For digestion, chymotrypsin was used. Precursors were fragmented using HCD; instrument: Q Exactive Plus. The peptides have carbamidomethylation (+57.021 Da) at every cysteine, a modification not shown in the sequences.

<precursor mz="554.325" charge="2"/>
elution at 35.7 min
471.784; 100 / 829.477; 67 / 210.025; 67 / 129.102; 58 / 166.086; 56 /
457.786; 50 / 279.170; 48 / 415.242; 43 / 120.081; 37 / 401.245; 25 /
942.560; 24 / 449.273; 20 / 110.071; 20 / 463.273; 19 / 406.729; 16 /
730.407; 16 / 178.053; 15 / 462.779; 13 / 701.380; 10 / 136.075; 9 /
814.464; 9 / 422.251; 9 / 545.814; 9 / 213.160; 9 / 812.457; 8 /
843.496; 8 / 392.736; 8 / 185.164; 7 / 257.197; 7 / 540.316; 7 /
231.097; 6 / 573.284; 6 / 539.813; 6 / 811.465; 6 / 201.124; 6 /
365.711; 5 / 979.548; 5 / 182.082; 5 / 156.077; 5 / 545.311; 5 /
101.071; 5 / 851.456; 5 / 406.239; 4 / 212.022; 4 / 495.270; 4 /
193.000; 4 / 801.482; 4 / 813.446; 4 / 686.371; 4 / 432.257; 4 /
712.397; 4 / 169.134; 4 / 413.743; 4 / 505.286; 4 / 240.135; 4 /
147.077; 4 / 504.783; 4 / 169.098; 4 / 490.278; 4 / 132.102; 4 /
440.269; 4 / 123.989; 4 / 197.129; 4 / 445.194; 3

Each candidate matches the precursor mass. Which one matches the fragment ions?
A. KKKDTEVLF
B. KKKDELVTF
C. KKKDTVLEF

KKKDTEVLF, option A.

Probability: 0.99
Peak assignments:
F immonium	120.081
y1	166.086
int(VL-CO)	185.164
int(VL)	213.160
int(TE)	231.097
b2	257.197
y2	279.170
b6^2	365.711
b7-H2O^2	406.239
b7-NH3^2	406.729
b7^2	415.242
int(DTEV)	445.194
b8-H2O^2	462.779
b8-NH3^2	463.273
b8^2	471.784
y8^2	490.278
parent-NH3^2	545.814
b6-H2O	712.397
b6	730.407
a7	801.482
b7-H2O	811.465
b7-NH3	812.457
b7	829.477
y7	851.456
b8	942.560
y8	979.548